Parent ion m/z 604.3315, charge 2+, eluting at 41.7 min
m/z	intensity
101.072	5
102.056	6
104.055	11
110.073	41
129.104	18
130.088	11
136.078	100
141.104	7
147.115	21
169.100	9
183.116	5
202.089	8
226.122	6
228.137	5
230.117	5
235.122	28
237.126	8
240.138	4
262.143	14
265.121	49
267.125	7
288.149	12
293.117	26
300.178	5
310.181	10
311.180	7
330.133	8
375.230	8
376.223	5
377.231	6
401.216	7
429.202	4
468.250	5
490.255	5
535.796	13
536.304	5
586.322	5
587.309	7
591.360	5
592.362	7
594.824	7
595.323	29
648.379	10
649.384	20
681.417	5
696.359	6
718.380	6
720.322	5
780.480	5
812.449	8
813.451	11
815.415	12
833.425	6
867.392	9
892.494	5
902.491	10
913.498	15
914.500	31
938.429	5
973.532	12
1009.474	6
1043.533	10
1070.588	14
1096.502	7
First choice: HPAALDIDIDK
Probability correct: 0.90
Mods: none | Chemical formula: C53H86N14O18 | Calculated monoisotopic mass: 1206.6245 Da | Explained intensity: 37% | Measured neutral mass: 1206.648 Da
What each peak is: {"Imm-H": 110.073, "y1-H2O": 129.104, "y1-NH3": 130.088, "y1": 147.115, "b2": 235.122, "PAA internal": 240.138, "y2": 262.143, "b3-H2O": 288.149, "y3": 375.230, "PAALD internal": 468.250, "y4": 490.255, "y10++": 535.796, "y5-NH3": 586.322, "p-H2O++": 595.323, "y7-H2O": 813.451, "b8-H2O": 815.415, "b8": 833.425, "y8": 902.491, "y9": 973.532, "b10-H2O": 1043.533, "y10": 1070.588}
Further peaks fit a co-eluting peptide: ISAAFDVDESR [z=2] - y6 720.322, y7 867.392, y8 938.429, y9 1009.474, y10 1096.502

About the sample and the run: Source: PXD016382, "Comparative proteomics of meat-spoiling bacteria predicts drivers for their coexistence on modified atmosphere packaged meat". Digested with trypsin. Acquired on Q Exactive HF-X with HCD.